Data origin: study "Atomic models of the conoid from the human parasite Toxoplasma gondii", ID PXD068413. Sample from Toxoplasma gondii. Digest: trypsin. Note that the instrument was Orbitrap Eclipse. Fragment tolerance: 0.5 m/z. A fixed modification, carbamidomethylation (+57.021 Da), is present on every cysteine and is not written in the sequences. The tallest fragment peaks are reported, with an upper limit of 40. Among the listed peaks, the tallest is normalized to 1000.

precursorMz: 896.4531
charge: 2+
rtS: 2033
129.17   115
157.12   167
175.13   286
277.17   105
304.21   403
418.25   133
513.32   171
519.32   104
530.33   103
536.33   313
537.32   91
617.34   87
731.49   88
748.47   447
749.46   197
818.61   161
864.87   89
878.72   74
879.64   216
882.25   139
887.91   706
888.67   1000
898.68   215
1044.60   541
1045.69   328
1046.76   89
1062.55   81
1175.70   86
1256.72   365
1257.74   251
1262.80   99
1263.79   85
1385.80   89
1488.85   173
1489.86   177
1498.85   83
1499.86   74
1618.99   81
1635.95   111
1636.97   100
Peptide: RHLEPDSINISPEER, high
Chemical formula: C75H122N24O27
Matched intensity: 77%
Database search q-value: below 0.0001
Source protein: Myosin-B/C (O00936)
Observed mass: 1790.892 Da
Order not shown by the fragments: P5-D6, I8-N9, P12-E13
Peak labels:
129.17	a1
157.12	y1-H2O
175.13	y1
277.17	b2-NH3
304.21	y2
418.25	b7++
513.32	y4-NH3
519.32	b4-NH3
530.33	y4
536.33	b4
537.32	b4 isotope
617.34	y5
731.49	b6-NH3
748.47	b6
749.46	b6 isotope
818.61	y14++
887.91	parent-H2O++
1044.60	y9
1045.69	y9 isotope
1062.55	b9
1175.70	b10
1256.72	y11
1257.74	y11 isotope
1262.80	b11
1263.79	b11 isotope
1385.80	y12
1488.85	b13
1489.86	b13 isotope
1498.85	y13
1499.86	y13 isotope
1635.95	y14
1636.97	y14 isotope